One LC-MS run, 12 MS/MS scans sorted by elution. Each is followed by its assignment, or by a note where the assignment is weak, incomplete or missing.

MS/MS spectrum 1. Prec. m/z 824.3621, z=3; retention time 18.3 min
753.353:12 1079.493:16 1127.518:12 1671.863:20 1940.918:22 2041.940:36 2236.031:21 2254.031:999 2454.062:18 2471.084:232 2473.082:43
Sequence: no reliable match

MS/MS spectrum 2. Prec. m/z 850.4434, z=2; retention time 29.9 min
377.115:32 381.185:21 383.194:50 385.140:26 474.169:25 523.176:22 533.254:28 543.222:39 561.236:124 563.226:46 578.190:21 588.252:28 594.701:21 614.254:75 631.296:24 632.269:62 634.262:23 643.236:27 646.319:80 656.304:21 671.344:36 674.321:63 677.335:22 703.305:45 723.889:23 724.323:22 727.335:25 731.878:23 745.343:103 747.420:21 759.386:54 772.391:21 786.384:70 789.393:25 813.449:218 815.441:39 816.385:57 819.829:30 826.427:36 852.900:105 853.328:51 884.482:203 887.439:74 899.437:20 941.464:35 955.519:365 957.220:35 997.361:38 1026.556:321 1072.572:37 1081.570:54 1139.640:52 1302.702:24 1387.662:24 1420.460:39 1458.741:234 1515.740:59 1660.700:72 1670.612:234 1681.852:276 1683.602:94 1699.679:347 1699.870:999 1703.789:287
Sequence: no peptide assigned

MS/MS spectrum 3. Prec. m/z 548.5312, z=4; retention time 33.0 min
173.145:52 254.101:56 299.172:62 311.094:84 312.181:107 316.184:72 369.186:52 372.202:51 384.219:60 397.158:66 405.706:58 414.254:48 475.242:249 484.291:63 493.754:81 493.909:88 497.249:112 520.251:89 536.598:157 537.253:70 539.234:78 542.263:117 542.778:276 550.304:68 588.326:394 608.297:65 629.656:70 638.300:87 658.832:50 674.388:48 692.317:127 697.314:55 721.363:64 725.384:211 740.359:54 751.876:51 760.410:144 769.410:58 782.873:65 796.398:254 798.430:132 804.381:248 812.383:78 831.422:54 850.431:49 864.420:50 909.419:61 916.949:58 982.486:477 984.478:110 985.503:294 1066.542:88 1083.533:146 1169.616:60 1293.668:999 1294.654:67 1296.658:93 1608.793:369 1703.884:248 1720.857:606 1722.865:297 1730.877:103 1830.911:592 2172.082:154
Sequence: ATVAQIAT[Dehydrated]C[Carbamidomethyl]PITGEAHLYHR
Assignment confidence: very low, 35%
Alternatives: anything else (medium, 65%)
Peak assignments: y11 1293.67, y15 1720.86, y16-H2O 1830.91, y8 982.49, y4 588.33, y3 475.24, y5 725.38, y14^3 536.60, y9 1083.53, y2 312.18, int(VAQ) 299.17, b17-NH3^2 850.43

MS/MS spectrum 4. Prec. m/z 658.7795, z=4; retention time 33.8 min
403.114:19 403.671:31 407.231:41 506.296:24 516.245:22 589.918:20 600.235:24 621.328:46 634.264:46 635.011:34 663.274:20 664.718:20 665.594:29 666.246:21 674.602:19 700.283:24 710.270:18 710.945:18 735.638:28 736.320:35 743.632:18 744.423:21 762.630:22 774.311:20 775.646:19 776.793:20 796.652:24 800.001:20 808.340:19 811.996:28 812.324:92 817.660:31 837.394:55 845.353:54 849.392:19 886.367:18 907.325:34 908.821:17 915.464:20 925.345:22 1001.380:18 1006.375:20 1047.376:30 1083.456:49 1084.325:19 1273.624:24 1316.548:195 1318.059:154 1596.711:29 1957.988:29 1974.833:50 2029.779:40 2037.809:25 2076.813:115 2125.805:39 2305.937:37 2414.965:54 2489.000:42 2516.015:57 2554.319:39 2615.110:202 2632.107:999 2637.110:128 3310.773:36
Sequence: VVNDKPDFEC[Carbamidomethyl]MVEGHTDDVPYK with a calcium ion in place of two protons (+37.947 Da) (unlocalised)
Assignment confidence: low, 40%
Alternatives: anything else (low, 60%)
Peak assignments: p 2632.11, y17 2076.81, y21-NH3 2516.02, y7 837.39, y5 621.33, y3 407.23, b20-NH3 2305.94, b7^2 403.67, y18^3 735.64, y20^3 812.00, y4 506.30, y9^2 516.25

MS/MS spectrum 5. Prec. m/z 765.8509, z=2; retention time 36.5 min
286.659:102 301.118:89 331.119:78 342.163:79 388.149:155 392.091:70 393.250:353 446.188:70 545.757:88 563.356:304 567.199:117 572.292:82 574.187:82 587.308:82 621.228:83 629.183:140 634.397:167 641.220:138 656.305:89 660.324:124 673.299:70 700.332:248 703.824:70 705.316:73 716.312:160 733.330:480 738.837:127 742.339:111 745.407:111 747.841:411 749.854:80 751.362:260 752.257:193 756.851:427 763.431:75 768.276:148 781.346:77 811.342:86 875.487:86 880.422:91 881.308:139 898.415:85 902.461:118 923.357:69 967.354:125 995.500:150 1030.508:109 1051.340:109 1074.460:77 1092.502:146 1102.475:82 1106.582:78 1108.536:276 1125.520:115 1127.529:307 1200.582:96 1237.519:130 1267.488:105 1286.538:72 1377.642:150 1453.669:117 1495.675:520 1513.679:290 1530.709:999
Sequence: NSEGNLEEAGLFVK with an aluminium ion in place of three protons (+23.958 Da) (unlocalised)
Assignment confidence: low, 40%
Alternatives: anything else (low, 60%)
Peak assignments: p 1530.71, p-H2O^2 756.85, y3 393.25, y5 563.36, y13-NH3^2 700.33, y6 634.40, b4 388.15, b7 768.28, y11 1200.58, y12-H2O^2 656.31, y8-H2O 898.42, y10^2 572.29, b3 331.12, y7 763.43

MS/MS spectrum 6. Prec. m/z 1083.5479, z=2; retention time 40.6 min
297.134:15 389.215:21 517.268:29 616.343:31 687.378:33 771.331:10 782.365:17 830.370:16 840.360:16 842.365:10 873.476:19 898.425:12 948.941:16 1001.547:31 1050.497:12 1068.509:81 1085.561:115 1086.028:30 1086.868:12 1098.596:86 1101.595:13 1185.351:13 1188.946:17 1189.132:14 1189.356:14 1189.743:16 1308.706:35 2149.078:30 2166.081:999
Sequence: GVITDS[Dehydrated]DGMPLPGASVAVQGGQK
Assignment confidence: very low, 10%
Alternatives: GVITD[Dehydrated]SDGMPLPGASVAVQGGQK (very low, 10%); GVITDSD[Dehydrated]GMPLPGASVAVQGGQK (very low, 10%); GVIT[Dehydrated]DSDGMPLPGASVAVQGGQK (very low, 5%); anything else (medium, 65%)
Localization is not certain.
Peak assignments, assuming the first: p 2166.08, y12 1098.60, b11 1068.51, y14 1308.71, y7 687.38, y6 616.34, y11 1001.55, y5 517.27, y4 389.22, y9 873.48, y20^2 948.94, b9-H2O 840.36, b11-H2O 1050.50, y19^2 898.43

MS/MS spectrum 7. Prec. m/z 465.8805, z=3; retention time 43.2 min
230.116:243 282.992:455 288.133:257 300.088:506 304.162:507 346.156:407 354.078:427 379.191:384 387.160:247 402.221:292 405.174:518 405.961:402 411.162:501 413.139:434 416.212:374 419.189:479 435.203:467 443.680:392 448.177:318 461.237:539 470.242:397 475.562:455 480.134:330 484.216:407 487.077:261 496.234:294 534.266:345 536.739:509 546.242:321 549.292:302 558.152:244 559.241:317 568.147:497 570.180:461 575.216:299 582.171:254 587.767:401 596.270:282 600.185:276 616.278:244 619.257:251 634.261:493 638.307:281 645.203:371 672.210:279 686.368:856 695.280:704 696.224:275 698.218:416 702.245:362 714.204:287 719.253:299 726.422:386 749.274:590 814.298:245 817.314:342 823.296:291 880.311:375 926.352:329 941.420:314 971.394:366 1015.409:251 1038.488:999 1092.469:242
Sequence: FGVMLVNDDSFK + an aluminium ion in place of three protons (+23.958 Da) (site open)
Assignment confidence: low, 40%
Alternatives: anything else (low, 60%)
Peak assignments: y6 749.27, b3 304.16, b4 435.20, y4 496.23, y10^2 596.27, b9 1015.41, y11-NH3^2 616.28, y9 1092.47

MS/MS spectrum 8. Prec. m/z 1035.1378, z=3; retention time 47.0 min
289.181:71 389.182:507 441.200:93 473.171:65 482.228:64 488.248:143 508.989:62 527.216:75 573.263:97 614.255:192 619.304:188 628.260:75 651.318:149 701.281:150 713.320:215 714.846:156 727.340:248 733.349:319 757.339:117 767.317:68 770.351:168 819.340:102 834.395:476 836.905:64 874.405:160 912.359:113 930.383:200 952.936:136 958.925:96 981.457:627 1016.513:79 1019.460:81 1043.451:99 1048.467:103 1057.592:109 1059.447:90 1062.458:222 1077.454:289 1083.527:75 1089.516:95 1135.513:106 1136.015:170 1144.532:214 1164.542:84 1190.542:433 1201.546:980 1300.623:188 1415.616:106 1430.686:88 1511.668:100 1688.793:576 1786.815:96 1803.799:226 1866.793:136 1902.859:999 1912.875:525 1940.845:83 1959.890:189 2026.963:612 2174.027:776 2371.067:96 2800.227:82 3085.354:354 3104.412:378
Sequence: YFESSSTQFIN[Ammonia-loss]GAPYQVGYFTNDSQAAK
Assignment confidence: medium, 70%
Alternatives: anything else (very low, 30%)
Peak assignments: b17 1902.86, y11 1201.55, y20 2174.03, y9 981.46, y19 2026.96, y15 1688.79, int(PYQ) 389.18, y8 834.40, b10 1190.54, y7 733.35, b9 1077.45, b16 1803.80, y10 1144.53, b8 930.38, b5 614.26, b18 1959.89, y12 1300.62, y6 619.30, y13^2 714.85, b6 701.28, b13 1415.62, b21 2371.07, b9-H2O 1059.45, b4 527.22, y9-H2O^2 482.23

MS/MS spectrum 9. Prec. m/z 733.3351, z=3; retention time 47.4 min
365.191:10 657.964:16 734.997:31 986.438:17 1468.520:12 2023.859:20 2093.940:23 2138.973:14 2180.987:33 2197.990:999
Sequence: unknown

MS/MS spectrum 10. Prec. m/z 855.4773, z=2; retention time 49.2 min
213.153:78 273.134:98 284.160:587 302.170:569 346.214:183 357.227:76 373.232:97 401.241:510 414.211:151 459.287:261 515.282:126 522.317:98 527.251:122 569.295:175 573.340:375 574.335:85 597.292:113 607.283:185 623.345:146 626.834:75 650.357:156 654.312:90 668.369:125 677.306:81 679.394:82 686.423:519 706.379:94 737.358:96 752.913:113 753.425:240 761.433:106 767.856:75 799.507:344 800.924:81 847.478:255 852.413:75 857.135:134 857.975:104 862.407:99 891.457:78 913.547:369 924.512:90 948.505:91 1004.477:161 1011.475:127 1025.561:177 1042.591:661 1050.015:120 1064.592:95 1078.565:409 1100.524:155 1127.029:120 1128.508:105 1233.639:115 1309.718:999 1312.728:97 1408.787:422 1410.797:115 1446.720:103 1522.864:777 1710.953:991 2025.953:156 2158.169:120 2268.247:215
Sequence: TSLVE[Dehydrated]GVENILNLQAK
Assignment confidence: fairly high, 85%
Alternatives: anything else (very low, 15%)
Mass error: +2.4 ppm; Cleavages seen: 11 of 15; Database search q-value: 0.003
Peak assignments: y12 1309.72, y9 1042.59, b3-H2O 284.16, b3 302.17, y6 686.42, b4 401.24, y13 1408.79, y5 573.34, y8 913.55, y7 799.51, y4 459.29, y3 346.21, y9-NH3 1025.56, b6 569.30, b7-H2O 650.36, b7 668.37, b12-H2O 1233.64, y14-NH3^2 752.91, y14^2 761.43

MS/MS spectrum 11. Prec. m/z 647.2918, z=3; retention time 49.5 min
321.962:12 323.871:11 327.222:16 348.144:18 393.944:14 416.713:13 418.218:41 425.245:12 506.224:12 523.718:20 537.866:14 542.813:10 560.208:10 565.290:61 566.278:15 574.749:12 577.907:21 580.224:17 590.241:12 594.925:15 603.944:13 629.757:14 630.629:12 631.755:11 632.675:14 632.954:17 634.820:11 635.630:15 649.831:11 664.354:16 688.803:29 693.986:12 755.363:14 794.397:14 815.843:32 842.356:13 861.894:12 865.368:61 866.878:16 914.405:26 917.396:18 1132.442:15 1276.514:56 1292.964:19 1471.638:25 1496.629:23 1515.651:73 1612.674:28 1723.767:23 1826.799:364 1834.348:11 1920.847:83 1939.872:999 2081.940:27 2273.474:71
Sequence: LPVDPEIDETEVFWGR, carrying a calcium ion in place of two protons (+37.947 Da) at an undetermined site
Assignment confidence: fairly high, 90%
Peak assignments: p 1939.87, y15 1826.80, y12 1515.65, y14^2 865.37, y4 565.29, b11 1276.51, y3 418.22, y13^2 815.84, y13-H2O 1612.67, b8 917.40, y5 664.35, b4 425.25

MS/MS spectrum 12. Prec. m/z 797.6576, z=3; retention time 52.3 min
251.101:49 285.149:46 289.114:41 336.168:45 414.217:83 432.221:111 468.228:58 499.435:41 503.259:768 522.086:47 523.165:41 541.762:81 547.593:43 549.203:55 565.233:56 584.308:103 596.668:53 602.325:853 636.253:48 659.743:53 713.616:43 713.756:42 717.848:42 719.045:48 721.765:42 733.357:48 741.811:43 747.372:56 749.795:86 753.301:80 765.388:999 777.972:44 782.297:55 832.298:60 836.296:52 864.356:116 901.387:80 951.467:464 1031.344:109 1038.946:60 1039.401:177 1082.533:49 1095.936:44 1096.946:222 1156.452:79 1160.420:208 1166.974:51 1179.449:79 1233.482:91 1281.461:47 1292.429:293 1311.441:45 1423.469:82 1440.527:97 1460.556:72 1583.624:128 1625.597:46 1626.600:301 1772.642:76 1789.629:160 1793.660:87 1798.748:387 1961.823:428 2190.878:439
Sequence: AENDYATEDFMMWYVAEQR with a sodium ion in place of a proton (+21.982 Da) (unlocalised)
Assignment confidence: fairly high, 90%
Peak assignments: y6 765.39, y5 602.33, y4 503.26, y7 951.47, y17 2190.88, y15 1961.82, y14 1798.75, b13 1626.60, b11-NH3 1292.43, b10-H2O 1160.42, b14 1789.63, y13^2 864.36, y3 432.22, b9 1031.34, y5-H2O 584.31, b12 1440.53, y3-H2O 414.22, b12-NH3 1423.47, y8^2 541.76, b14-NH3 1772.64, y16^2 1038.95, y6-H2O 747.37, y17^2 1095.94

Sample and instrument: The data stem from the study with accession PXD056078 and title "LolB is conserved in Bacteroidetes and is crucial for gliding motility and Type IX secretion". The material is from Flavobacterium johnsoniae. Peptides were produced with trypsin as the protease. Tandem mass spectra were obtained on timsTOF Pro.